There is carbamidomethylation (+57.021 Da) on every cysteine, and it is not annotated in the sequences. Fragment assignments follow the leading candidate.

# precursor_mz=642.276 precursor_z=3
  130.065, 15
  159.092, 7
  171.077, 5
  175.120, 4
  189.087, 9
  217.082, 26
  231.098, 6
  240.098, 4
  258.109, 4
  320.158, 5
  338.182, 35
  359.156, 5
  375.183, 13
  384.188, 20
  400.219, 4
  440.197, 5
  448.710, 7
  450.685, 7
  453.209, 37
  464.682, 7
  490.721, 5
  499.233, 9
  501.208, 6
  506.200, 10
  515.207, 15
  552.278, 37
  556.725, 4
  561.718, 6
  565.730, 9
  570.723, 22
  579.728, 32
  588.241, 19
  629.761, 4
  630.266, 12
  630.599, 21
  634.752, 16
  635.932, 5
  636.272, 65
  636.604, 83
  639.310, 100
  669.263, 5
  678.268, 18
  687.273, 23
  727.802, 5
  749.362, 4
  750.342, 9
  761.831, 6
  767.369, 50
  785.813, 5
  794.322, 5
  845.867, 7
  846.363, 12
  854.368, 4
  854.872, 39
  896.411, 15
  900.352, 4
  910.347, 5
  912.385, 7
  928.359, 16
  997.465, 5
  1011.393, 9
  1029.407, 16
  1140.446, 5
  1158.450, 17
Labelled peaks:
- 159.092: W immonium
- 175.120: y1
- 189.087: a2
- 217.082: b2
- 231.098: internal TE
- 240.098: internal EQ-18
- 258.109: internal EQ
- 320.158: y5^2
- 338.182: y2
- 359.156: internal TEQ
- 375.183: y6-18^2
- 384.188: y6^2
- 440.197: y7-17^2
- 448.710: y7^2
- 453.209: y3
- 464.682: b7^2
- 490.721: y8-17^2
- 499.233: y8^2
- 506.200: b8-18^2
- 515.207: b8^2
- 552.278: y4
- 570.723: b9-18^2
- 579.728: b9^2
- 634.752: b10-18^2
- 636.272: prec-18^3
- 636.604: prec-17^3
- 639.310: y5
- 678.268: b11-18^2
- 687.273: b11^2
- 727.802: b12-18^2
- 749.362: y6-18
- 750.342: y6-17
- 761.831: y12^2
- 767.369: y6
- 785.813: b13-17^2
- 794.322: b13^2
- 845.867: y13-18^2
- 846.363: y13-17^2
- 854.872: y13^2
- 896.411: y7
- 910.347: b7-18
- 912.385: y14^2
- 928.359: b7
- 997.465: y8
- 1011.393: b8-18
- 1029.407: b8
- 1140.446: b9-18
- 1158.450: b9
Possible sequences:
  TDWDHSWTEQSVDYR | 99%
Calculated monoisotopic mass: 1923.8024 Da
Cleavages seen: 11 of 14
Measured neutral mass: 1923.806 Da
Residues the ladder does not order: D4-W7

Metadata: The sample: run type: standard. These are HCD spectra. Source: synthetic peptides.